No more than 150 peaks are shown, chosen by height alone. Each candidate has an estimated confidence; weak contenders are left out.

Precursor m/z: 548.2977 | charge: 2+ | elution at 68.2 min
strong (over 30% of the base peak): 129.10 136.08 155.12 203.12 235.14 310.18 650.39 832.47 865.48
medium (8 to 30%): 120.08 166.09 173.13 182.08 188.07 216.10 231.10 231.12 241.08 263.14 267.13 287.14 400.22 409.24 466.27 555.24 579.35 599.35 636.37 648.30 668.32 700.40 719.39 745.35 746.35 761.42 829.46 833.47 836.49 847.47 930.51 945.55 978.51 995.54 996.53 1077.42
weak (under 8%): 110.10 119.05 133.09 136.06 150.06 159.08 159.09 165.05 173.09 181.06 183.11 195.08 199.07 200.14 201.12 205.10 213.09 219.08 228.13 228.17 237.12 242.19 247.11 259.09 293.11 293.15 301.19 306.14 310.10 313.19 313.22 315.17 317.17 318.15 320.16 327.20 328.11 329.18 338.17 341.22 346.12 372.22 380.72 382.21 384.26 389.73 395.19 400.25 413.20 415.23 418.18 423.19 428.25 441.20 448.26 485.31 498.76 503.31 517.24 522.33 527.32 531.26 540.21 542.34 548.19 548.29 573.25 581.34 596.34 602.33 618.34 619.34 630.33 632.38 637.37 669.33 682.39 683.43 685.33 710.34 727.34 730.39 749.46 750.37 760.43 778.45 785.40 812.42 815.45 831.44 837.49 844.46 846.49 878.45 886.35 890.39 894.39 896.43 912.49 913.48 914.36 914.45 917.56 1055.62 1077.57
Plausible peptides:
1. VMSQALKATF [high, 99%]
Modifications: none | Chemical formula: C49H82N12O14S | Calculated monoisotopic mass: 1094.5794 Da | Precursor mass error: +1.3 ppm | Share of listed intensity explained: 34% | From protein: Protein C-ets-2 (ETS2, P15036) | Taxon: Homo sapiens | Neutral mass: 1094.581 Da | Order not fixed by the main ion series: none
Peak assignments:
ion	m/z
Imm-F	120.08
y1	166.09
a2	203.12
b2	231.12
y2	267.13
int(SQA)	287.14
int(KAT)	301.19
int(QAL)	313.19
int(ALK)	313.22
b3	318.15
y3-H2O	320.16
y3	338.17
y7-H2O++	380.72
int(ALKA)	384.26
y7++	389.73
int(SQAL)	400.22
b8++	415.23
int(MSQA)	418.18
y4-H2O	448.26
y4	466.27
y9++	498.76
b5	517.24
y5	579.35
a6	602.33
b6	630.33
y6-H2O	632.38
y6	650.39
y7-H2O	760.43
y7-NH3	761.42
y7	778.45
b8	829.46
y8-H2O	847.47
y8	865.48
b9-H2O	912.49
b9	930.51
y9-H2O	978.51
Probable second peptide in the scan: EESLNIVKY, charge 2, m/z 547.79; its peaks: y1 182.08, b2 259.09, y2 310.18, b3 346.12, y3 409.24, y4 522.33, b5 573.25, y5 636.37, y6 749.46, y7 836.49

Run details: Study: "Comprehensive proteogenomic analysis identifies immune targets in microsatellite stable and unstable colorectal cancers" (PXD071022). Sample organism: Homo sapiens. Conditions of this sample: material: primary tumor tissue (sigmoid colon); clinical group: colon adenocarcinoma; extract: HLA class I peptides (W6/32 immunoprecipitation). Protease: none. Tandem mass spectra were obtained on Orbitrap Ascend.